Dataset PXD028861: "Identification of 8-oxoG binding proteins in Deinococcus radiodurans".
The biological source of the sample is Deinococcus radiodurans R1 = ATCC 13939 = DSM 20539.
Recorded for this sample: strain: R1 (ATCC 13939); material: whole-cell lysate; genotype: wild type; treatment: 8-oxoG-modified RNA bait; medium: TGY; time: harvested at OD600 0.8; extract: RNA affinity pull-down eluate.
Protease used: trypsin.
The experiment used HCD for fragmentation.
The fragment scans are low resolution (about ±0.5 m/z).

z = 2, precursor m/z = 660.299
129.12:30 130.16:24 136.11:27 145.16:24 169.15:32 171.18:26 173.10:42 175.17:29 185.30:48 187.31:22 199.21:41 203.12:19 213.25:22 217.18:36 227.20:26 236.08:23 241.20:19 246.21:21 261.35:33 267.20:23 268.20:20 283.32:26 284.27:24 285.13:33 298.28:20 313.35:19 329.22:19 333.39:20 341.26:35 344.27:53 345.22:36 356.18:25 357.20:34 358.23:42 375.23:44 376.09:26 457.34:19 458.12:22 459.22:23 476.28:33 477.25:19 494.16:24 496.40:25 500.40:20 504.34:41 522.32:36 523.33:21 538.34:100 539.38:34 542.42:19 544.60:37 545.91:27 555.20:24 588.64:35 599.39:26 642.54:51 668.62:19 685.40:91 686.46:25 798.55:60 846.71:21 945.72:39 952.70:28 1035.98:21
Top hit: GDSDFIFYNNK [confident, 99%]
Molecular formula: C60H82N14O20; Explained intensity: 31%; Cleavages seen: 6 of 10; Protein's organism: Deinococcus radiodurans
Interpreted peaks: y4 at 538.34, y5 at 685.40, y6 at 798.55, b4 or y3 at 375.23, b2 at 173.10, y7 at 945.72, b5 at 522.32, b4-H2O or y3-H2O at 357.20, y4 iso1 at 539.38, y2 at 261.35, y1-H2O at 129.12, immonium Y at 136.11, y5 iso1 at 686.46, a2 at 145.16